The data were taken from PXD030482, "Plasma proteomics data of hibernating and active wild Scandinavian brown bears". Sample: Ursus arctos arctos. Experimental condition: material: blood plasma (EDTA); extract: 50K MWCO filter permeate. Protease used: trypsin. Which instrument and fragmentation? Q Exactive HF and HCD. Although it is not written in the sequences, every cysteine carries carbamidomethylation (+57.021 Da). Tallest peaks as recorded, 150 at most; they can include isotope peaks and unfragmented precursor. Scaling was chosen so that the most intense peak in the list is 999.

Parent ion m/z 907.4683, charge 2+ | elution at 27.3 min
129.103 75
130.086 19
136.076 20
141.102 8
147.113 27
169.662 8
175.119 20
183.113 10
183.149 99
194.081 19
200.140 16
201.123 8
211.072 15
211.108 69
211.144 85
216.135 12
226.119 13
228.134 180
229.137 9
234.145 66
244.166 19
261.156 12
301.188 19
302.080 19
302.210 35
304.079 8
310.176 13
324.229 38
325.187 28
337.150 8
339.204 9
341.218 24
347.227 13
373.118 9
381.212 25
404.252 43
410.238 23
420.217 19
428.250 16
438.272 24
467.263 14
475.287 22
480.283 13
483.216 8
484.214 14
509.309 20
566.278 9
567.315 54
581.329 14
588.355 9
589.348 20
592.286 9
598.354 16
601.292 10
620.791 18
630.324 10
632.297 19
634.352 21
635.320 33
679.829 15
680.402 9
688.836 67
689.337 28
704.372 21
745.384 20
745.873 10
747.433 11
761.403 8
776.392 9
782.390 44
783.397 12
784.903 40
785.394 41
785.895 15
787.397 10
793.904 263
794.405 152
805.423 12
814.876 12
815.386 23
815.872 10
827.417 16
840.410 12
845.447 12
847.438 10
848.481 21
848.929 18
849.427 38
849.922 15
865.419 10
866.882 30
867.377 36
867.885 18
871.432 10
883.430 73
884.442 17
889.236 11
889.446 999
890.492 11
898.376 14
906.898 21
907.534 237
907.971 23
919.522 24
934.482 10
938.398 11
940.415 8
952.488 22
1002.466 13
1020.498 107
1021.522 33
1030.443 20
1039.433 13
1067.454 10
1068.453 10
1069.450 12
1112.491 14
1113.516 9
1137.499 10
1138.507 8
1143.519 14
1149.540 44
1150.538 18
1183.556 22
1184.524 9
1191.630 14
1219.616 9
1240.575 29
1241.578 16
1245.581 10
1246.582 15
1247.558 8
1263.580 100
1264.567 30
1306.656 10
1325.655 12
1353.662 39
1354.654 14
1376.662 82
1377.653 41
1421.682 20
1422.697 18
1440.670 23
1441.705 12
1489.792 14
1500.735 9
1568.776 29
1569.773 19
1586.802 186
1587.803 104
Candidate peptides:
- VQPILNEHTFCAGLSK | very strong, 99%
Chemical formula: C80H128N22O24S
Share of listed intensity explained: 48%
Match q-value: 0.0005
Measured neutral mass: 1812.922 Da
Specificity: one end was not made by the enzyme
Residues whose order the peaks leave open: V1-Q2
Fragment ions: y1-H2O at 129.103, y1-NH3 at 130.086, y1 at 147.113, internal LS-H2O at 183.113, internal PI-CO at 183.149, a2 at 200.140, internal LS at 201.123, b2-NH3 at 211.108, internal PI at 211.144, y2-H2O at 216.135, internal QP at 226.119, b2 at 228.134, b2 13C at 229.137, y2 at 234.145, internal PIL at 324.229, b3 at 325.187, internal QPI at 339.204, internal ILN at 341.218, y3 at 347.227, y4 at 404.252, b4 at 438.272, y5 at 475.287, internal PILNE at 567.315, y11++ at 632.297, y6 at 635.320, y12-H2O++ at 679.829, y12++ at 688.836, y12++ 13C at 689.337, internal PILNEH at 704.372, y13++ at 745.384, y7 at 782.390, y7 13C at 783.397, y14-H2O++ at 784.903, y14-NH3++ at 785.394, y14-NH3++ 13C at 785.895, y14++ at 793.904, y14++ 13C at 794.405, y15-H2O++ at 848.929, y15-NH3++ at 849.427, y15-NH3++ 13C at 849.922, y8-H2O at 865.419, y8 at 883.430, y8 13C at 884.442, y9 at 1020.498, y10 at 1149.540, y10 13C at 1150.538, y11-H2O at 1245.581, y11-H2O 13C at 1246.582, y11 at 1263.580, y12 at 1376.662, y14 at 1586.802, y14 13C at 1587.803